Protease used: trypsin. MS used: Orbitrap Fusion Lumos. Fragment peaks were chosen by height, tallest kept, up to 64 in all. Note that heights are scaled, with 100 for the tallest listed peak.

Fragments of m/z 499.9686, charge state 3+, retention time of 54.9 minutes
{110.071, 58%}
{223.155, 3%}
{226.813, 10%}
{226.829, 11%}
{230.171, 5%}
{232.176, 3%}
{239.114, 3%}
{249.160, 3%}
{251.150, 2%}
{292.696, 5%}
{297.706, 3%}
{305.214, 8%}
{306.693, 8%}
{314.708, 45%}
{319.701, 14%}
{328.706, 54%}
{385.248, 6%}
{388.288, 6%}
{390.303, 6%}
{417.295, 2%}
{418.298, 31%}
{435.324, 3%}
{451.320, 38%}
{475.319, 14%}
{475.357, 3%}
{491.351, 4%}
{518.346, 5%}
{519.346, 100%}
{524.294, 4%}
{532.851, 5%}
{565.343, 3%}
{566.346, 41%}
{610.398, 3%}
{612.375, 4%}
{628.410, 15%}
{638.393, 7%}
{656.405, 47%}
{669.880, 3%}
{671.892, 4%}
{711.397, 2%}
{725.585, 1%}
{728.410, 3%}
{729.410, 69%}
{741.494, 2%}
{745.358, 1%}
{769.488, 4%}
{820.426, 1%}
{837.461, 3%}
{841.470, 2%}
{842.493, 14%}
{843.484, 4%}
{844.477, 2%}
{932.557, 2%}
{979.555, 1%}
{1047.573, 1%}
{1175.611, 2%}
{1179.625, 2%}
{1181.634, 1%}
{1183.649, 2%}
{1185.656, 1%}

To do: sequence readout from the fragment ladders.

The precursor appears at m/z 499.9686 with charge 3+; its neutral mass is 1496.884 Da.

y ladder as read from the C-terminus, with water plus a proton (19.018) as the base:
y1 451.320: +432.302 = K(+304.21)
y2 566.346: +115.026 = D
y3 729.410: +163.064 = Y
y4 842.493: +113.083 = L/I
y5 979.555: +137.062 = H
The gap from the last y ion to the whole peptide (MH+) is 518.34, which corresponds to a gap consistent with L/I + T, after taking off the terminal +304.21

Beginning at a proton (1.007), read the b ions from the N-terminus:
b1 418.298: +417.291 = L/I with the terminal +304.21
b2 519.346: +101.048 = T
b3 656.405: +137.059 = H
b4 769.488: +113.083 = L/I
b5 932.557: +163.069 = Y
b6 1047.573: +115.016 = D
MH+ minus water minus the last b ion: 432.31 = K(+304.21)

The peptide that matches is [TMTpro]-LTHIYDK[TMTpro], with a calculated mass of 1496.885 Da. These steps cannot tell L from I.

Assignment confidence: secure, 99%
Ions assigned:
519.346	b(2)
729.410	y(3)
110.071	immonium H
328.706	b(3)^2+
656.405	b(3)
566.346	y(2)
451.320	y(1)
418.298	b(1)
628.410	a(3)
319.701	b(3)-H2O^2+
842.493	y(4)
305.214	cleaved tag
638.393	b(3)-H2O
385.248	b(4)^2+
390.303	a(1)
524.294	b(6)^2+
769.488	b(4)
491.351	a(2)
223.155	int(HI-CO)
239.114	int(TH)
251.150	int(HI)
741.494	a(4)
711.397	y(3)-H2O
932.557	b(5)
979.555	y(5)
1047.573	b(6)